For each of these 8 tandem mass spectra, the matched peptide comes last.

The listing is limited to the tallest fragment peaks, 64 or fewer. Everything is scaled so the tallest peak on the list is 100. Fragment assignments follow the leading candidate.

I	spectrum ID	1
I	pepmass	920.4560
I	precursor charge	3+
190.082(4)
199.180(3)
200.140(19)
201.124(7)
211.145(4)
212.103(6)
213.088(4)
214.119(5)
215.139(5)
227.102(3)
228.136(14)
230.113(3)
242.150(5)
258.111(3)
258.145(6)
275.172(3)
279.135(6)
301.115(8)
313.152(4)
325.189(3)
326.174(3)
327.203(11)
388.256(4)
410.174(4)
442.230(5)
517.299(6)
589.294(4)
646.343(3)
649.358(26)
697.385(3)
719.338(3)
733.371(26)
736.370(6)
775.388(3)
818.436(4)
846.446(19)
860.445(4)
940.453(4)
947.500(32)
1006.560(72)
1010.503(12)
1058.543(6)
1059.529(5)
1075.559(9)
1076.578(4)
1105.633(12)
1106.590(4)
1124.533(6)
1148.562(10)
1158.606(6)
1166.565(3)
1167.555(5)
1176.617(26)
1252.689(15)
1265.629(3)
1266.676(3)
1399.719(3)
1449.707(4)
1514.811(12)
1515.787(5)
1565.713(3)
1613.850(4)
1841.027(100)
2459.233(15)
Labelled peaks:
258.145 → y2-NH3
275.172 → y2
301.115 → b3
388.256 → y3
517.299 → y4
646.343 → y5
733.371 → y6
846.446 → y7
947.500 → y8
1058.543 → y9-NH3
1075.559 → y9
1124.533 → b10
1158.606 → y10-H2O
1176.617 → y10
1565.713 → b14-H2O
2459.233 → y21
Sequence: DGQPDILHTFWSSVTQTLSEELQK
Reliability: fairly high, 90%
Chemical formula: C122H187N31O42 | Calculated mass: 2758.3450 Da | Taxon: Danio rerio

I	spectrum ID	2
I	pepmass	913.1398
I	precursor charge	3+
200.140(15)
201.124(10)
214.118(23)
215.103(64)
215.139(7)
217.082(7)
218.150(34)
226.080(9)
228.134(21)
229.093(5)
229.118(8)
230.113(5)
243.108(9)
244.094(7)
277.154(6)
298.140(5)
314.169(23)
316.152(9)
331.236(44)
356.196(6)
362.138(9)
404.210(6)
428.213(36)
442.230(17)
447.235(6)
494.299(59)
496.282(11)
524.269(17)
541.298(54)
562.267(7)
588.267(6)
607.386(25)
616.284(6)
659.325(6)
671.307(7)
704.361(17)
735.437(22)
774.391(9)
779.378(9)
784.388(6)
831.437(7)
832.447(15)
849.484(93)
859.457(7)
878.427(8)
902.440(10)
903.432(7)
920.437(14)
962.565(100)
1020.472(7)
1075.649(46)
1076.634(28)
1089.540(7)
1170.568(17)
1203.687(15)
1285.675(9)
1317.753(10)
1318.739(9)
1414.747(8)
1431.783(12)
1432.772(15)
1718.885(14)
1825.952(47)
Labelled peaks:
200.140 → y2-H2O
201.124 → y2-NH3
214.118 → int. VN
215.103 → b2
217.082 → int. SE
218.150 → y2
226.080 → int. EN-H2O
228.134 → int. NL
229.093 → int. NN
229.118 → int. EV
243.108 → int. NQ
244.094 → int. EN
277.154 → int. LY
298.140 → int. SEV-H2O
314.169 → b3
316.152 → int. SEV
331.236 → y3
428.213 → b4
494.299 → y4
524.269 → b5-NH3
541.298 → b5
607.386 → y5
704.361 → b6
735.437 → y6
832.447 → y7-NH3
849.484 → y7
902.440 → b8-H2O
920.437 → b8
962.565 → y8
1075.649 → y9
1203.687 → y10
1317.753 → y11
1414.747 → y12-NH3
1431.783 → y12
1718.885 → y15
Sequence: DVVNLYSEVSAENNQLLNQLYLAK
Reliability: high, 99%
Chemical formula: C121H193N31O41 | Calculated mass: 2736.3970 Da | Taxon: Danio rerio

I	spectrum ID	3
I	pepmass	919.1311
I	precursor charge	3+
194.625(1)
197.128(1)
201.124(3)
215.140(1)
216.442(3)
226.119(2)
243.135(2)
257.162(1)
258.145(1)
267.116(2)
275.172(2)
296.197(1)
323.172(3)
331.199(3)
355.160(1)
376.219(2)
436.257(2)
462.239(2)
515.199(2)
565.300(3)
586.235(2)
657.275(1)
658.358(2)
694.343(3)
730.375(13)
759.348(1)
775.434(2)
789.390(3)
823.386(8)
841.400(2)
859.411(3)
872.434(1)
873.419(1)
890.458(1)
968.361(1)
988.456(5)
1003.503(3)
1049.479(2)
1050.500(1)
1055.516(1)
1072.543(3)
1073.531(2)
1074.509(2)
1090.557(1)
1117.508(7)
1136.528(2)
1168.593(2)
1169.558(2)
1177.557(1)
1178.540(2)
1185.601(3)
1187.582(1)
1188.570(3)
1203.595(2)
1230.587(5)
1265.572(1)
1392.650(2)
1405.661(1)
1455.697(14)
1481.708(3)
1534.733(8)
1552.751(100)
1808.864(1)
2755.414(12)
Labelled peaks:
197.128 → int. TI-H2O
201.124 → b2
215.140 → int. TI
226.119 → int. PQ
243.135 → int. LE
257.162 → y2-H2O
258.145 → y2-NH3
275.172 → y2
296.197 → b3-H2O
323.172 → int. PPQ
355.160 → int. PEQ
376.219 → y3
436.257 → int. IPPQ
565.300 → int. PPQLE
658.358 → b6-H2O
694.343 → int. PPQLEE
730.375 → y6
775.434 → b7
841.400 → y7-H2O
859.411 → y7
988.456 → y8
1072.543 → b10-H2O
1073.531 → b10-NH3
1090.557 → b10
1117.508 → y9
1230.587 → y10
1455.697 → y12
1534.733 → y13-H2O
1552.751 → y13
Sequence: VTITFNVNNSIPPQLEEEPEQTQK
Reliability: high, 99%
Chemical formula: C120H191N31O43 | Calculated mass: 2754.3712 Da | Taxon: Danio rerio

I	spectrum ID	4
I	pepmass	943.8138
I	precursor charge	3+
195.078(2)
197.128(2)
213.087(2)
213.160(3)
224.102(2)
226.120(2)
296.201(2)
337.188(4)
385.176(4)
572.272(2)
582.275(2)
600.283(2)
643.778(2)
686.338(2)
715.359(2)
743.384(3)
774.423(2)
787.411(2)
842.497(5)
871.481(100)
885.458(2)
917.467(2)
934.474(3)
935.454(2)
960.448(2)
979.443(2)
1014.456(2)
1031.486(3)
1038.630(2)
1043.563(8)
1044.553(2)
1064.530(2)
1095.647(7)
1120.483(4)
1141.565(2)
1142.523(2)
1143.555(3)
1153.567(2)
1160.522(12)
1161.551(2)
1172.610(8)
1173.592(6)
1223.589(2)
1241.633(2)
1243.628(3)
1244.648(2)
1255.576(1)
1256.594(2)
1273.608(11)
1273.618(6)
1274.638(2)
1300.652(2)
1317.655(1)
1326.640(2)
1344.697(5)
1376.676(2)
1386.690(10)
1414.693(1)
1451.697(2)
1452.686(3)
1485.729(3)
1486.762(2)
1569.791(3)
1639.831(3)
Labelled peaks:
213.160 → int. LV
600.283 → b7
774.423 → y6
871.481 → y7
960.448 → b11
1014.456 → b12-NH3
1031.486 → b12
1043.563 → y9
1142.523 → b13-H2O
1160.522 → b13
1172.610 → y10
1243.628 → y11
1255.576 → b14-H2O
1256.594 → b14-NH3
1273.608 → b14
1344.697 → y12
1386.690 → b15
1485.729 → b16
1569.791 → b17-NH3
1639.831 → b18-H2O
Sequence: ATNGAGQATSTAELLVTAETAPPNFIQR
Reliability: fairly high, 90%
Chemical formula: C121H197N35O43 | Calculated mass: 2828.4305 Da | Taxon: Danio rerio

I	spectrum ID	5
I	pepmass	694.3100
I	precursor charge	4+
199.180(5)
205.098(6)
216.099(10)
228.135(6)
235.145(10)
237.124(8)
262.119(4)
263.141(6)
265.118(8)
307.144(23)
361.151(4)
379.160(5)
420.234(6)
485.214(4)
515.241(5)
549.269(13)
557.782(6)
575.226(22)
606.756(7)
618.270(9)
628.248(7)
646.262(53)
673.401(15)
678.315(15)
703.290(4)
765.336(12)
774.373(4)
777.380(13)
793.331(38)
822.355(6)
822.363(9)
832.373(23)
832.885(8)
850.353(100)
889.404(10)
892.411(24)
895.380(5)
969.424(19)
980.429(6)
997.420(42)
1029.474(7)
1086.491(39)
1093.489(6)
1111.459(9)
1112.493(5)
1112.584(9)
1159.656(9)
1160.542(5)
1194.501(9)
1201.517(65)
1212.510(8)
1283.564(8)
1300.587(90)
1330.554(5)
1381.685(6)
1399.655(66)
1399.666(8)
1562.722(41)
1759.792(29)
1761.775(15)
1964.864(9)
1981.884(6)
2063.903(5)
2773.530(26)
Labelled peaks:
205.098 → int. FG
216.099 → int. NT
235.145 → int. YV-CO
237.124 → int. TY-CO
262.119 → int. FN
263.141 → int. YV
265.118 → int. TY
307.144 → y2
361.151 → int. NTY-H2O
379.160 → int. NTY
420.234 → y3
515.241 → y8 2+
549.269 → y4
575.226 → b4
606.756 → b10 2+
618.270 → a5
628.248 → b5-H2O
646.262 → b5
678.315 → y5
765.336 → a6
777.380 → y6
793.331 → b6
822.355 → a7
850.353 → b7
889.404 → y15 2+
892.411 → y7
969.424 → a8
997.420 → b8
1029.474 → y8
1086.491 → y9
1111.459 → b9
1194.501 → b10-H2O
1201.517 → y10
1212.510 → b10
1283.564 → y11-NH3
1300.587 → y11
1399.655 → y12
1562.722 → y13
1759.792 → y15-H2O
1964.864 → y17-NH3
1981.884 → y17
Sequence: ERC(cam)EAFGFNTYVVDGHDVEELC(cam)K
Reliability: high, 98%
Chemical formula: C119H176N32O41S2 | Calculated mass: 2773.2112 Da | Taxon: Danio rerio

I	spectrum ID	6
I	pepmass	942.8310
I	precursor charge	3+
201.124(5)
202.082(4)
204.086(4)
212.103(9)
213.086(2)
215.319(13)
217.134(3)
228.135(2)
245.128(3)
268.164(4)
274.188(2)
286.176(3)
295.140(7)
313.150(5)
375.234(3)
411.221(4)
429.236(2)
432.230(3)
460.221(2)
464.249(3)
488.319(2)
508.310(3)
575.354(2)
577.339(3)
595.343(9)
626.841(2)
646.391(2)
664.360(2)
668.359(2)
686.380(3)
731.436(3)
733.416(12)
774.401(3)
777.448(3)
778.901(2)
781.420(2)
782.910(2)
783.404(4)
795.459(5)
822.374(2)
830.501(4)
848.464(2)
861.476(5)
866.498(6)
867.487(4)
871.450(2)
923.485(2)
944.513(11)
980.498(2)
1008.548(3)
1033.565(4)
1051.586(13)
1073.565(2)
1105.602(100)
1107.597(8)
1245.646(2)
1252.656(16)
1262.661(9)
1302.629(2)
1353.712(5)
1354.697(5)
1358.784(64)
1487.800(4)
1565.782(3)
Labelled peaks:
201.124 → int. SL
212.103 → int. PN
217.134 → int. FP-CO
245.128 → int. FP
274.188 → y2
295.140 → int. PNT-H2O
313.150 → int. PNT
375.234 → y3
460.221 → int. PNTF
464.249 → b5-H2O
488.319 → y4
508.310 → int. PPSLI
575.354 → y5
577.339 → b6-H2O
595.343 → b6
626.841 → y11 2+
646.391 → y6
664.360 → b7-H2O
668.359 → y12-H2O 2+
733.416 → y7
774.401 → y14-NH3 2+
777.448 → b8-H2O
782.910 → y14 2+
783.404 → y14 2+ iso1
795.459 → b8
861.476 → y8
866.498 → b9
1008.548 → y9
1033.565 → b12-H2O
1051.586 → b12
1105.602 → y10
1245.646 → b14-NH3
1252.656 → y11
1262.661 → b14
1353.712 → y12
Sequence: SPPSLISLAGGAPNPNTFPFQSASITVR
Reliability: high, 99%
Chemical formula: C127H200N34O39 | Calculated mass: 2825.4712 Da | Taxon: Danio rerio

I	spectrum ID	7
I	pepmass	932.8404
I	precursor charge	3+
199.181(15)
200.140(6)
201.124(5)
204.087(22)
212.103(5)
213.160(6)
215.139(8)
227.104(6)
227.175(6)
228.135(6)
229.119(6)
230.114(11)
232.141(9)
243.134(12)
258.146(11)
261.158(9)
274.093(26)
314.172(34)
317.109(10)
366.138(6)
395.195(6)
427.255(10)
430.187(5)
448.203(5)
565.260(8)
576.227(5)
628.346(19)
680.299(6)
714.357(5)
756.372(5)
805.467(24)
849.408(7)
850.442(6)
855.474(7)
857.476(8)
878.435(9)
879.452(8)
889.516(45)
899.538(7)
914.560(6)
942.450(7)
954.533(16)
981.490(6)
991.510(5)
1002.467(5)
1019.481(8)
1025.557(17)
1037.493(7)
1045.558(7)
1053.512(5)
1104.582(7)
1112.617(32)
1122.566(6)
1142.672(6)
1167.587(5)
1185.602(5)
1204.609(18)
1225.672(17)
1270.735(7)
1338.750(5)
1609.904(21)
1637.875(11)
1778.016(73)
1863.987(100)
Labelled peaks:
314.172 → b3
317.109 → int. SDN
395.195 → int. PAPE
427.255 → b4
805.467 → y14 2+
889.516 → y16 2+
914.560 → y8
1002.467 → b9-NH3
1142.672 → y10
1270.735 → y11
1609.904 → y14
1778.016 → y16
Sequence: ALELYSDNIPAPELQEVLNEGILKK
Reliability: fairly high, 90%
Chemical formula: C126H206N30O41 | Calculated mass: 2795.4957 Da | Taxon: Danio rerio

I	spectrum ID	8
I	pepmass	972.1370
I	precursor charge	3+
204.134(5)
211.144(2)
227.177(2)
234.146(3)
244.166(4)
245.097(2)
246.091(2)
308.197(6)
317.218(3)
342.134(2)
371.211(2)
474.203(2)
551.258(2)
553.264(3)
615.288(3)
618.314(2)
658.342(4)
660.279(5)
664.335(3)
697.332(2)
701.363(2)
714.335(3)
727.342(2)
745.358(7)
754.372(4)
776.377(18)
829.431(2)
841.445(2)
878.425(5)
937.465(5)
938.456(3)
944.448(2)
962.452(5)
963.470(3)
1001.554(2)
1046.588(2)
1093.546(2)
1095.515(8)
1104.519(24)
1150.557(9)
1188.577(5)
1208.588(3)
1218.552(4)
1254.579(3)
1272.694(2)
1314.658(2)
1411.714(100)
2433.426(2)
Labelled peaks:
204.134 → y2
211.144 → int. PI
308.197 → int. PPI
317.218 → y3
658.342 → y6
660.279 → int. PDFNW
727.342 → b7-H2O
745.358 → b7
878.425 → y8
938.456 → y25 3+
1218.552 → b11
1314.658 → y12
1411.714 → y13
Sequence: TGETLGWPDFNWVPPIPEGYPEDIGK
Reliability: fairly high, 90%
Chemical formula: C137H192N30O41 | Calculated mass: 2913.3861 Da | Taxon: Danio rerio

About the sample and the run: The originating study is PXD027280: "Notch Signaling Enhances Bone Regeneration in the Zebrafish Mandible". Derived from Danio rerio. Protein digestion was performed with trypsin. Spectrometer: Q Exactive HF. Fragment peaks have been charge-reduced to 1+ wherever their charge could be determined.